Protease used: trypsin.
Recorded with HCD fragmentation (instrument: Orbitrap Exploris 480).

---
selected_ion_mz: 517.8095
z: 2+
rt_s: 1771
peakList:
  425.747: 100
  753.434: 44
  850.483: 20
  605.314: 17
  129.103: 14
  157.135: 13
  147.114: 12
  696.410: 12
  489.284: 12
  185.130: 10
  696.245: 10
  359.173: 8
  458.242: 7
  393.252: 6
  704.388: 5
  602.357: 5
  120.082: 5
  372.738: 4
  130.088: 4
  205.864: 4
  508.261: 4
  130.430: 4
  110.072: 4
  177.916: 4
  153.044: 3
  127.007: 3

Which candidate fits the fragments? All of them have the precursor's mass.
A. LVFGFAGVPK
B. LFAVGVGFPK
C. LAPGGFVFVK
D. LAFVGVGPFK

Answer: C
In terms of matched b and y ions, the counts are 1 for A, 1 for B, 7 for C and 4 for D.

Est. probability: 0.99
Assigned peaks:
120.082 immonium F
129.103 y1-H2O
130.088 y1-NH3
147.114 y1
157.135 a2
185.130 b2
359.173 internal PGGF
393.252 y3
425.747 y8++
458.242 internal PGGFV
605.314 internal PGGFVF
696.410 y6
753.434 y7
850.483 y8